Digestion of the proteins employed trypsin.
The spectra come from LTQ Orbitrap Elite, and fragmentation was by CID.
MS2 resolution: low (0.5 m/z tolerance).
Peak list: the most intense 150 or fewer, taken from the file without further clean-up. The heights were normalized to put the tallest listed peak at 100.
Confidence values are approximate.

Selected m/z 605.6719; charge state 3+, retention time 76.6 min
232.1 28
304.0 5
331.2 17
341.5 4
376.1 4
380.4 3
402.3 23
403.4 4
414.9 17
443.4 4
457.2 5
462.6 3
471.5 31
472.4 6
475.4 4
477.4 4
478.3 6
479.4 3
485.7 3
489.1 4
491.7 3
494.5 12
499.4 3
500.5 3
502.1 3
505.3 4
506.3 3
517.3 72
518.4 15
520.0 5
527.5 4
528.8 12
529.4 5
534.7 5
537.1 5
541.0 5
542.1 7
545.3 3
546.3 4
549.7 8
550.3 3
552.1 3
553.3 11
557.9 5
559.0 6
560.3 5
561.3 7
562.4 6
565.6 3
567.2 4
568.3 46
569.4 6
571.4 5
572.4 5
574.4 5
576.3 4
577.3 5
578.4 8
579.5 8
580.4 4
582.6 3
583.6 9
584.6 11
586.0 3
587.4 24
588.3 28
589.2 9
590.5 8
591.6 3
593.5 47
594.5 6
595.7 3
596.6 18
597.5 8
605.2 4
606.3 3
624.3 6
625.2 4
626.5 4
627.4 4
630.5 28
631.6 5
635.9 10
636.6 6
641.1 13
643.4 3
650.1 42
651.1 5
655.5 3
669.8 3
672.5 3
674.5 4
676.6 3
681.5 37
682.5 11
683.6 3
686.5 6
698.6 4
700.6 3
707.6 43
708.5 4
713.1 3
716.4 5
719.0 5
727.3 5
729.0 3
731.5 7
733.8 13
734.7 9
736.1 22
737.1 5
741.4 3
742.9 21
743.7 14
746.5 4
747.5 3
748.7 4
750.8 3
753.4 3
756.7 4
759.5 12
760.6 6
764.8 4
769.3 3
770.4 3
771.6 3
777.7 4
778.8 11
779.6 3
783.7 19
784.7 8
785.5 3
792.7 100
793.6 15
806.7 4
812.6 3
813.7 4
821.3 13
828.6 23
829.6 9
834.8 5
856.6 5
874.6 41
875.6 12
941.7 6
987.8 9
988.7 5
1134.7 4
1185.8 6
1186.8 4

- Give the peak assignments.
  232.1 is y2 +GR | 331.2 is y3 +V | 402.3 is y4 +A | 517.3 is y5 +D | 630.5 is y6 +I | 759.5 is y7 +E | 874.6 is y8 +D | 494.5 is y9 2+ +I | 681.5 is b7 | 828.6 is b8 +F | 414.9 is b8 2+ | 941.7 is b9 +I | 471.5 is b9 2+ | 528.8 is b10 2+ +D | 1185.8 is b11 +E | 593.5 is b11 2+ | 650.1 is b12 2+ +I | 707.6 is b13 2+ +D | 742.9 is b14 2+ +A | 792.7 is b15 2+ +V | 821.3 is b16 2+ +G | 741.4 is y7-H2O | 584.6 is b11-H2O 2+ | 641.1 is b12-H2O 2+ | 568.3 is y10 2+ or b6 | 403.4 is y4 iso1 | 518.4 is y5 iso1 | 631.6 is y6 iso1 | 682.5 is b7 iso1 | 760.6 is y7 iso1 | 829.6 is b8 iso1 | 875.6 is y8 iso1 | 1186.8 is b11 iso1

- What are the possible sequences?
  1) KSAPAIIFIDEIDAVGR: very strong

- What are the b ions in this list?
  b7, b8, b9, b10, b11, b12, b13, b14, b15 and b16.

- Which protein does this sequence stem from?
  ATP-dependent zinc metalloprotease FtsH (ftsH, A0A9P3YRT0), residues 253 to 269; it is shared, with other genes numbering 2.

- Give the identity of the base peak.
  For m/z 792.7, the assignment is b15 2+: the first 15 residues (KSAPAIIFIDEIDAV), charge 2+.